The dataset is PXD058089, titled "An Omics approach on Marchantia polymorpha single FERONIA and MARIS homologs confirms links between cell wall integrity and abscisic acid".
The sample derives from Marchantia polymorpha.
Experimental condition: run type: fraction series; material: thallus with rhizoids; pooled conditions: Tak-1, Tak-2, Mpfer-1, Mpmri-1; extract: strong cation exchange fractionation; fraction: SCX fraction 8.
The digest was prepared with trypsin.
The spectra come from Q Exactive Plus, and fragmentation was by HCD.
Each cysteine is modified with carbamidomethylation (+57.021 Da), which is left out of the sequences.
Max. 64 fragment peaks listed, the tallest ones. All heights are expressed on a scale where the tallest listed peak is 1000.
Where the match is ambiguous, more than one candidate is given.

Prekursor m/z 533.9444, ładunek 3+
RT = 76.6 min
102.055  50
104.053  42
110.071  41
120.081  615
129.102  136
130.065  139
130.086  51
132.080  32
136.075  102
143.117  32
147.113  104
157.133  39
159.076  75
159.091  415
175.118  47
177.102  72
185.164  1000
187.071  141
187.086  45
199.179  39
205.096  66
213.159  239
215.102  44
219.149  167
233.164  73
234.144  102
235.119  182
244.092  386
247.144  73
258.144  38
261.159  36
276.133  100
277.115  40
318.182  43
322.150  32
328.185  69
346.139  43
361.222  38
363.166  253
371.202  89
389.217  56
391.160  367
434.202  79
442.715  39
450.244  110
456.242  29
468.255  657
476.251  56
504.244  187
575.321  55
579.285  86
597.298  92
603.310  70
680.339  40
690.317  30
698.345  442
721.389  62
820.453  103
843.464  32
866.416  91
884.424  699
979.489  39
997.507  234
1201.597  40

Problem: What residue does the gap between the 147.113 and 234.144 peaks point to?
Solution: The separation is 87.031, consistent with serine (S) at residue mass 87.032.

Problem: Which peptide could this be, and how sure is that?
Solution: {"LVDAGFIWTEPHSK": "99%"}

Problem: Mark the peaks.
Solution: {"imm E": 102.055, "imm H": 110.071, "imm F": 120.081, "y1-H2O+": 129.102, "y1-NH3+": 130.086, "y1+": 147.113, "internal DA-CO": 159.076, "imm W": 159.091, "y3-H2O++": 177.102, "a2+": 185.164, "internal DA": 187.071, "internal GF": 205.096, "b2+": 213.159, "internal VD": 215.102, "internal FI-CO": 233.164, "y2+": 234.144, "internal PH": 235.119, "internal DAG": 244.092, "internal FI": 261.159, "internal AGF": 276.133, "internal GFI": 318.182, "internal PHS": 322.150, "b3+": 328.185, "y3+": 371.202, "internal AGFI": 389.217, "internal DAGF": 391.160, "y7-NH3++": 434.202, "y7++": 442.715, "y4-H2O+": 450.244, "b5+": 456.242, "y4+": 468.255, "a6+": 575.321, "y5-H2O+": 579.285, "y5+": 597.298, "b6+": 603.310, "y6-H2O+": 680.339, "y6+": 698.345, "y7-H2O+": 866.416, "y7+": 884.424, "y8-H2O+": 979.489, "y8+": 997.507, "y10+": 1201.597}

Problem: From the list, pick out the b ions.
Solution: b2, b3, b5 and b6.

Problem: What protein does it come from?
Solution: 60S ribosomal export protein NMD3 (Mp_7g19550, A0AAF6C1H1), residues 99 to 112.

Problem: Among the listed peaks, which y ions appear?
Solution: y1, y2, y3, y4, y5, y6, y7, y8 and y10.